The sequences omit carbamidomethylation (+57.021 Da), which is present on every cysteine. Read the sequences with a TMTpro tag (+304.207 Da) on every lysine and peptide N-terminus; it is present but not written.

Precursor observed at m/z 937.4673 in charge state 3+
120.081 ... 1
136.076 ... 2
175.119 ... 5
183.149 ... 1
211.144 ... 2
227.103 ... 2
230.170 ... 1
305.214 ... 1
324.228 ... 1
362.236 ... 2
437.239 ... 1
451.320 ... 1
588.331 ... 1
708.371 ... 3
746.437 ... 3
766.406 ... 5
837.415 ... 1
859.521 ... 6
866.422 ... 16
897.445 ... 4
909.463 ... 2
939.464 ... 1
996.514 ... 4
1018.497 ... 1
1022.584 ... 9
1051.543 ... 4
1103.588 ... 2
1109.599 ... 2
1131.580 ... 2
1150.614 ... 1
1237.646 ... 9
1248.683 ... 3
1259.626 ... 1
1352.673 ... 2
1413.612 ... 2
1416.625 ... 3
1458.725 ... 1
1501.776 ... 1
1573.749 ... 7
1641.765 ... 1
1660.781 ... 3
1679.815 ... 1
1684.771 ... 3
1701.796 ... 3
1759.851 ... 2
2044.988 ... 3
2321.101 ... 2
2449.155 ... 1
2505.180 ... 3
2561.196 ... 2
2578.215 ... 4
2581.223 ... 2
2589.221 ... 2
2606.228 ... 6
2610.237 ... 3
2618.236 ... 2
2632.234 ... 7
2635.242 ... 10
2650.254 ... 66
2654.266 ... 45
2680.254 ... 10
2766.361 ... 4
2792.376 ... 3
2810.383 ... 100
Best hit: GQFEMVIPTEDSVITEMTSTLR and a sodium ion in place of a proton (+21.982 Da), position not fixed by the fragments (very likely, 90%)
Source protein: Dedicator of cytokinesis protein 4 (Dock4, A0A8I5ZNR8)
Observed mass: 2809.380 Da
Annotation:
120.081 ... 1 [Imm-F]
136.076 ... 2 [unassigned]
175.119 ... 5 [y1]
183.149 ... 1 [unassigned]
211.144 ... 2 [unassigned]
227.103 ... 2 [unassigned]
230.170 ... 1 [unassigned]
305.214 ... 1 [tag ion]
324.228 ... 1 [unassigned]
362.236 ... 2 [b1]
437.239 ... 1 [unassigned]
451.320 ... 1 [unassigned]
588.331 ... 1 [unassigned]
708.371 ... 3 [y6]
746.437 ... 3 [unassigned]
766.406 ... 5 [b4]
837.415 ... 1 [y7]
859.521 ... 6 [unassigned]
866.422 ... 16 [unassigned]
897.445 ... 4 [b5]
909.463 ... 2 [unassigned]
939.464 ... 1 [unassigned]
996.514 ... 4 [b6]
1018.497 ... 1 [unassigned]
1022.584 ... 9 [unassigned]
1051.543 ... 4 [y9]
1103.588 ... 2 [unassigned]
1109.599 ... 2 [b7]
1131.580 ... 2 [unassigned]
1150.614 ... 1 [y10]
1237.646 ... 9 [y11]
1248.683 ... 3 [unassigned]
1259.626 ... 1 [unassigned]
1352.673 ... 2 [y12]
1413.612 ... 2 [unassigned]
1416.625 ... 3 [unassigned]
1458.725 ... 1 [b10]
1501.776 ... 1 [unassigned]
1573.749 ... 7 [b11]
1641.765 ... 1 [unassigned]
1660.781 ... 3 [b12]
1679.815 ... 1 [unassigned]
1684.771 ... 3 [y15-NH3]
1701.796 ... 3 [y15]
1759.851 ... 2 [b13]
2044.988 ... 3 [y18]
2321.101 ... 2 [y20]
2449.155 ... 1 [y21]
2505.180 ... 3 [b20-H2O]
2561.196 ... 2 [unassigned]
2578.215 ... 4 [unassigned]
2581.223 ... 2 [unassigned]
2589.221 ... 2 [unassigned]
2606.228 ... 6 [unassigned]
2610.237 ... 3 [unassigned]
2618.236 ... 2 [unassigned]
2632.234 ... 7 [unassigned]
2635.242 ... 10 [unassigned]
2650.254 ... 66 [unassigned]
2654.266 ... 45 [unassigned]
2680.254 ... 10 [unassigned]
2766.361 ... 4 [unassigned]
2792.376 ... 3 [unassigned]
2810.383 ... 100 [prec]

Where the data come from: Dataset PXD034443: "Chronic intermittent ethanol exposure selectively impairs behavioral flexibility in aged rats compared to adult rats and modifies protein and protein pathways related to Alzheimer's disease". The sample material stems from Rattus norvegicus. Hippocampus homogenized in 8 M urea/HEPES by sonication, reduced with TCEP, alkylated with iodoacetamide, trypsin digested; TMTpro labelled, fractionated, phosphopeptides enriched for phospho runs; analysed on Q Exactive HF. Sample conditions: material: hippocampus; time: aged (70 weeks old at start); tmt mix: ethanol gavage and water gavage rats; fraction: 23. Digestion was done with trypsin. These spectra were measured on Q Exactive HF.